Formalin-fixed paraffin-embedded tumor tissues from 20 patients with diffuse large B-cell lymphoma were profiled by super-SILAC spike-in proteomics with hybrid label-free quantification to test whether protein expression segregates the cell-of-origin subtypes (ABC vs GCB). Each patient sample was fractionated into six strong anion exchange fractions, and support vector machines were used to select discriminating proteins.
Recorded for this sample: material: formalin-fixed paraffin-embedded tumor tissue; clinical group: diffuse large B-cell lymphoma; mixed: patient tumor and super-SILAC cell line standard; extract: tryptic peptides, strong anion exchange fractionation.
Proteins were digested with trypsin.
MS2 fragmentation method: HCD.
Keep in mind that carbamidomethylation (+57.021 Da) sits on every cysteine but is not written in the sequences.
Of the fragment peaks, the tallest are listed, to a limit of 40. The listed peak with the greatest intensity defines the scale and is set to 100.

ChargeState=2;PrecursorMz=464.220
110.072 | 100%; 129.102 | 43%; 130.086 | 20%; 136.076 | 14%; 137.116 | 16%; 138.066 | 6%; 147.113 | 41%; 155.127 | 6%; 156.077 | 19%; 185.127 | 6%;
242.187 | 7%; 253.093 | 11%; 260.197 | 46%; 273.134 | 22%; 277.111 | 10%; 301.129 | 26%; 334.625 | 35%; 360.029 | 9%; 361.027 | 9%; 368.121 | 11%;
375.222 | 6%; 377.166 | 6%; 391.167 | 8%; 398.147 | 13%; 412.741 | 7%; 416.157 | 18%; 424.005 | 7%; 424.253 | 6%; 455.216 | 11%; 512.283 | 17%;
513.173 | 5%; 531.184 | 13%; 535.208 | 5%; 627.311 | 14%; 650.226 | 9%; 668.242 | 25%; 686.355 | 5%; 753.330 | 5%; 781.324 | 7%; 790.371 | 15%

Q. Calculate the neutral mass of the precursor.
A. 926.425 Da, i.e. (m/z − 1.00728) × 2.

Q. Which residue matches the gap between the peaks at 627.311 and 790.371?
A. With a residue mass of 163.063, tyrosine (Y) matches the gap of 163.060.

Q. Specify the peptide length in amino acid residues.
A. Residue count: 7.

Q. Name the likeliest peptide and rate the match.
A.
  HYN(+0.98)HDLK | almost certain

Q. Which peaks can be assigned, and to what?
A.
110.072: H immonium
129.102: y1-H2O+
130.086: y1-NH3+
136.076: Y immonium
147.113: y1+
242.187: y2-H2O+
253.093: int(N(+0.98)H)
260.197: y2+
273.134: a2+
277.111: b4++
301.129: b2+
334.625: b5++
368.121: int(N(+0.98)HD)
375.222: y3+
391.167: b6++
398.147: b3-H2O+
416.157: b3+
455.216: p-H2O++
512.283: y4+
531.184: int(YN(+0.98)HD)
535.208: b4-H2O+
627.311: y5+
650.226: b5-H2O+
668.242: b5+
753.330: a6+
781.324: b6+
790.371: y6+

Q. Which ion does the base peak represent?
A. It is H immonium at m/z 110.072: the immonium ion of histidine.

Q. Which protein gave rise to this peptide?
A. Fibroleukin (FGL2, Q14314), residues 348 to 354.

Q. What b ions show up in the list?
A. b2, b3, b4, b5 and b6.

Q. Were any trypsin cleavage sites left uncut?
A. No.